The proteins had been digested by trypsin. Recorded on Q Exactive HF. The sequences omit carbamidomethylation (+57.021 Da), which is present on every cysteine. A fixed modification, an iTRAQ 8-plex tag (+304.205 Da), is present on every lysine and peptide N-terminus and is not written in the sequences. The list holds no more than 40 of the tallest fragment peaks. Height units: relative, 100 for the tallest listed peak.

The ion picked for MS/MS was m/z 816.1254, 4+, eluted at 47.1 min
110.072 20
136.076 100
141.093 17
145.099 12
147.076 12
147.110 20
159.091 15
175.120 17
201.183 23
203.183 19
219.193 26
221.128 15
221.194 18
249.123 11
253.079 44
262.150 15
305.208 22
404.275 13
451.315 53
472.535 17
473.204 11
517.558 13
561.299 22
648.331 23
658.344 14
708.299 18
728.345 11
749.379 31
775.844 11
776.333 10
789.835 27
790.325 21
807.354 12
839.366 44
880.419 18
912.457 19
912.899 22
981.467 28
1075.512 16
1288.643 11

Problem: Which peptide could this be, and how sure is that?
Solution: ESHPHDM(ox)NM(ox)YVFIEDVTMTSGIESR
Estimated probability: 98%

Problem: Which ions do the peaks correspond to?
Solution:
| m/z | ion |
|---|---|
| 175.120 | y1 |
| 262.150 | y2 |
| 561.299 | y5 |
| 648.331 | y6 |
| 749.379 | y7 |
| 880.419 | y8 |
| 981.467 | y9 |
| 658.344 | b3 |
| 708.299 | b9^2 |
| 472.535 | b9^3 |
| 789.835 | b10^2 |
| 839.366 | b11^2 |
| 912.899 | b12^2 |
| 110.072 | immonium H |
| 136.076 | immonium Y |

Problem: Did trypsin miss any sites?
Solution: Missed sites: 0.

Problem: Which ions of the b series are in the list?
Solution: b3, b9, b10, b11 and b12.